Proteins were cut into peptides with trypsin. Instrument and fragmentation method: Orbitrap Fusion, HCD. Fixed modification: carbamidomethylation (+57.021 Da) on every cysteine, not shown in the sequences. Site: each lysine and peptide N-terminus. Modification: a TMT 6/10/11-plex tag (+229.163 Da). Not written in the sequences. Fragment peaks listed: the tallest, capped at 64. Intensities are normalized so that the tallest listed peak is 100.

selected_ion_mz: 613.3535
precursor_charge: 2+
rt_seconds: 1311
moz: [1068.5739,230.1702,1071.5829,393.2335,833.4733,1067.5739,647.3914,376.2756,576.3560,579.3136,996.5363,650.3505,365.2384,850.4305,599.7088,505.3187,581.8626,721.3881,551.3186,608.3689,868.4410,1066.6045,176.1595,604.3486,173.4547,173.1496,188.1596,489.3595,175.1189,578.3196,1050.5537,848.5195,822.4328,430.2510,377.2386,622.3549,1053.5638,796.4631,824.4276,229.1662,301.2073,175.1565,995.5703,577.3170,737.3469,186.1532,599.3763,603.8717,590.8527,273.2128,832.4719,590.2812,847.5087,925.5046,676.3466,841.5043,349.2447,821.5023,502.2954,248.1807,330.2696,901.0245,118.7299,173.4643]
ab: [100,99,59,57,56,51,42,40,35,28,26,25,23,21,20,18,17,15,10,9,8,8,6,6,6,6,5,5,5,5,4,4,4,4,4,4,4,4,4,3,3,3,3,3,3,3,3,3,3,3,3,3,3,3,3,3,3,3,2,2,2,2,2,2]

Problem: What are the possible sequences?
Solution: AFMAAQ[Deamidated]K
Match probability: 98%

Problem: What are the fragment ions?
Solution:
230.1702: intact tag
273.2128: a1+
301.2073: b1+
376.2756: y1+
505.3187: y2+
551.3186: a3+
576.3560: y3+
579.3136: b3+
604.3486: precursor-H2O++
622.3549: a4+
647.3914: y4+
650.3505: b4+
721.3881: b5+
822.4328: a6+
850.4305: b6+
925.5046: y6+